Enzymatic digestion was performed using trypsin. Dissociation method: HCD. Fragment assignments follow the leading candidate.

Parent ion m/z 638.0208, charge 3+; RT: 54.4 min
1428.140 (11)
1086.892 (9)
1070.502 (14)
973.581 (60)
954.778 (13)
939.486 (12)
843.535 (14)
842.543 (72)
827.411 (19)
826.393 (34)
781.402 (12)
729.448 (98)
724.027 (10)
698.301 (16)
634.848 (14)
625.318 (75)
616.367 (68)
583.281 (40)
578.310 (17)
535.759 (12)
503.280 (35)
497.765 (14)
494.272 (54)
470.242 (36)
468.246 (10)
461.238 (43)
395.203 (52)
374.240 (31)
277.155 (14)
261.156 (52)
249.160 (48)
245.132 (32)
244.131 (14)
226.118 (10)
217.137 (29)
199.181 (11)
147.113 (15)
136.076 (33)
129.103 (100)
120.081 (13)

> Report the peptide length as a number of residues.
Peptide length = 16 residues.

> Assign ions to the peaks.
{"147.113": "y1 +K", "261.156": "y2 +N", "374.240": "y3 +I", "503.280": "y4 +E", "616.367": "y5 +L", "729.448": "y6 +L", "842.543": "y7 +L", "973.581": "y8 +M", "468.246": "b4", "583.281": "b5 +D", "698.301": "b6 +D", "826.393": "b7 +K", "939.486": "b8 +L", "470.242": "b8++", "1070.502": "b9 +M", "535.759": "b9++", "129.103": "y1-H2O", "244.131": "y2-NH3", "461.238": "b8-H2O++", "217.137": "internal LM-CO", "245.132": "internal LM"}

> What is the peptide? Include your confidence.
(pyro)-QLKDDDKLMLLLEINK
P(correct): 0.99
Other contenders: none found